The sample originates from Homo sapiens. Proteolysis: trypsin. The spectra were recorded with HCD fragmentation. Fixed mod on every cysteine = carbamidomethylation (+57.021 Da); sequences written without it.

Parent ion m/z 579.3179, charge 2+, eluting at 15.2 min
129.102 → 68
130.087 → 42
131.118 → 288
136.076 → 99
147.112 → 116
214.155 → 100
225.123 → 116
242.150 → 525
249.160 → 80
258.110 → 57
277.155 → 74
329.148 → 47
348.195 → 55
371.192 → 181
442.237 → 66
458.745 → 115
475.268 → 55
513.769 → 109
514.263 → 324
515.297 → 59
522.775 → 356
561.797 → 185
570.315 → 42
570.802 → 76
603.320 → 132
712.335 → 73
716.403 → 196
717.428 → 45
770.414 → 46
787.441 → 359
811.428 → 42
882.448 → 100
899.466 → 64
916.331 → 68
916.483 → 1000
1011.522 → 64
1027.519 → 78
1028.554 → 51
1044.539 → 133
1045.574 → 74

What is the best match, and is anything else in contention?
{"LQEALQRGDK": "very high"}

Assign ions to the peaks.
147.112 [y1], 603.320 [y5], 716.403 [y6], 787.441 [y7], 916.483 [y8], 458.745 [y8(2+)], 1044.539 [y9], 522.775 [y9(2+)], 242.150 [b2], 371.192 [b3], 1011.522 [b9], 129.102 [y1-H2O], 130.087 [y1-NH3], 770.414 [y7-NH3], 1027.519 [y9-NH3], 513.769 [y9-H2O(2+)], 514.263 [y9-NH3(2+)], 225.123 [b2-NH3], 214.155 [a2], 570.315 [precursor-H2O(2+)], 570.802 [precursor-NH3(2+)], 258.110 [internal-QE], 329.148 [internal-QEA]

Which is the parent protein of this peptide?
Rho GTPase-activating protein 4 (ARHGAP4, P98171), residues 464 to 473.

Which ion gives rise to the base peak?
At m/z 916.483 the ion is y8, which denotes the last 8 residues (EALQRGDK), charge 1+.

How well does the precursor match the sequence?
Against the calculated m/z of 579.3173, the error is +1.0 ppm.